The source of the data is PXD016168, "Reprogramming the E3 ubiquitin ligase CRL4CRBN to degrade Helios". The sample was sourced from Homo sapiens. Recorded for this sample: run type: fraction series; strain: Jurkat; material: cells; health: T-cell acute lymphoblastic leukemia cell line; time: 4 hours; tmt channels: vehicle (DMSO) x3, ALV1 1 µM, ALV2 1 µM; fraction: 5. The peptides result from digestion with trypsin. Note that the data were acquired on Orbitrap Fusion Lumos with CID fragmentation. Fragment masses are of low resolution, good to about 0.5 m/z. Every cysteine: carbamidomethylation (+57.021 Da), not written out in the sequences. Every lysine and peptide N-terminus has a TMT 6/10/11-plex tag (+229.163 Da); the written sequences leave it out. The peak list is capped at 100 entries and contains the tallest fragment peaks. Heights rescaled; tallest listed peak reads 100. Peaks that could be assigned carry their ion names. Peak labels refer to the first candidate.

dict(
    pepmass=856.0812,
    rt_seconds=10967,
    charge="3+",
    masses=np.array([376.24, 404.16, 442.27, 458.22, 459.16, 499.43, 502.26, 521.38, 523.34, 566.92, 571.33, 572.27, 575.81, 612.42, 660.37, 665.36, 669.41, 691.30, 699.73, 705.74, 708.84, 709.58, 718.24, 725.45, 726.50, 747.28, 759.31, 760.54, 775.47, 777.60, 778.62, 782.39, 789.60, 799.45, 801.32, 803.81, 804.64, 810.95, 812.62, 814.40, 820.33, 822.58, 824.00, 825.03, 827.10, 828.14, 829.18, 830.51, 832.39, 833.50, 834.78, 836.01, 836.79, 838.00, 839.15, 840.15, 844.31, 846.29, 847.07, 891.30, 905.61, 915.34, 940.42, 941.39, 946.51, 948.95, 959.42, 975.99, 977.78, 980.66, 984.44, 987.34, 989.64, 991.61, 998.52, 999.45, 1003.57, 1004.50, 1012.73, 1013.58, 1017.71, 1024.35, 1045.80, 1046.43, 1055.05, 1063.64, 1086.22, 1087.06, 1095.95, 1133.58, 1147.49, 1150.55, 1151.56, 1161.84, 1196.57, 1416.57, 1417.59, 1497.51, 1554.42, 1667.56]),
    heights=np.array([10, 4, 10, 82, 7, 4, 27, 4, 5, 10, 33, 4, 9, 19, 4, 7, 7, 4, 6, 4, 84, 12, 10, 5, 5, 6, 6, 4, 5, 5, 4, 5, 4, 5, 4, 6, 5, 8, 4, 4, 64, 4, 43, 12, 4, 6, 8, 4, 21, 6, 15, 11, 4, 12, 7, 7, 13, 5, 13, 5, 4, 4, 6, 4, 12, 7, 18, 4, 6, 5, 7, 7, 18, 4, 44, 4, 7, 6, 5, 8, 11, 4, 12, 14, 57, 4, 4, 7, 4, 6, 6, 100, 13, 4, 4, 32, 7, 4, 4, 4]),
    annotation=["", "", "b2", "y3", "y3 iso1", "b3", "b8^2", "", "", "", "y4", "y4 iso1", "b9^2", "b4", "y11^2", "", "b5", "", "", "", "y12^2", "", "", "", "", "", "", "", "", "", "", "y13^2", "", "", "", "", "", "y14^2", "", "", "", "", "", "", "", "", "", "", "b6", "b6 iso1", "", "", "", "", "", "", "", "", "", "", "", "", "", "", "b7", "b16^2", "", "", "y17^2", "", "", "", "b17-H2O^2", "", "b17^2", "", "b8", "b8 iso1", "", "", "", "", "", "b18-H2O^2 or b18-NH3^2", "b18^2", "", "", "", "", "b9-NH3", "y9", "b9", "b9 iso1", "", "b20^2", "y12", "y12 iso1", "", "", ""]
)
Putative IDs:
1) IVGIGYNGM(+15.99)PN(+0.98)GCSDDVLPWR (0.85)
Modified residues: oxidation on M9 and deamidation on N11
Matched intensity: 56%
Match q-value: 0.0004
Observed mass: 2565.222 Da